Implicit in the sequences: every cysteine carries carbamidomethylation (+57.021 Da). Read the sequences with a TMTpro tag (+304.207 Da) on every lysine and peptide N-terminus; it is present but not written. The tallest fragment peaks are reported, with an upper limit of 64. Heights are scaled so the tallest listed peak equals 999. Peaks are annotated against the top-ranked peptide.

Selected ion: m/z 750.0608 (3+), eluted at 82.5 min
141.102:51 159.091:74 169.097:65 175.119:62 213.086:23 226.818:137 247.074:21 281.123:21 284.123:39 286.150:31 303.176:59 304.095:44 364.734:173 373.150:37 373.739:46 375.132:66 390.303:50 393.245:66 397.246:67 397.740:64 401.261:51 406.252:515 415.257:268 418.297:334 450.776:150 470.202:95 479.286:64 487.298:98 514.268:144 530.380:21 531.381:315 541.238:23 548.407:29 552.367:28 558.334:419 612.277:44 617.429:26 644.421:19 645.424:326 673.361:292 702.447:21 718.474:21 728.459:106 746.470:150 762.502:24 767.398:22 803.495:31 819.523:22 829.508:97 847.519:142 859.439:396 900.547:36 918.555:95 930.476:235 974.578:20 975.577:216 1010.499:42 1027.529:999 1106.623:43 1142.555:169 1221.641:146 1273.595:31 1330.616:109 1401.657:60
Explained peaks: 175.119 y1, 303.176 y2, 487.298 y4, 558.334 y5, 673.361 y6, 859.439 y7, 930.476 y8, 1027.529 y9, 514.268 y9^2, 1142.555 y10, 1273.595 y11, 1330.616 y12, 1401.657 y13, 418.297 b1, 531.381 b2, 645.424 b3, 746.470 b4, 847.519 b5, 918.555 b6, 975.577 b7, 1106.623 b8, 1221.641 b9, 286.150 y2-17, 1010.499 y9-17, 728.459 b4-18, 829.508 b5-18, 900.547 b6-18, 390.303 a1, 617.429 a3, 718.474 a4, 819.523 a5, 141.102 int. PA-28, 169.097 int. PA, 213.086 int. DP, 247.074 int. MD, 284.123 int. DPA, 304.095 int. GMD, 373.150 int. AWD, 375.132 int. AGMD, 470.202 int. DPAW, 541.238 int. PAWDA, 612.277 int. PAWDAA, 159.091 immonium W
Suggested sequence: LLNTTAGMDPAWDAAIQR
Estimated probability: 99%
Modifications: only the fixed ones | Molecular formula: C92[13C]7H159N25[15N]2O30S | Explained intensity: 76% | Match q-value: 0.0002 | Observed mass: 2247.161 Da | Residues whose order the peaks leave open: A15-I16

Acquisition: Digested with trypsin. The peptides were measured on Orbitrap Fusion Lumos.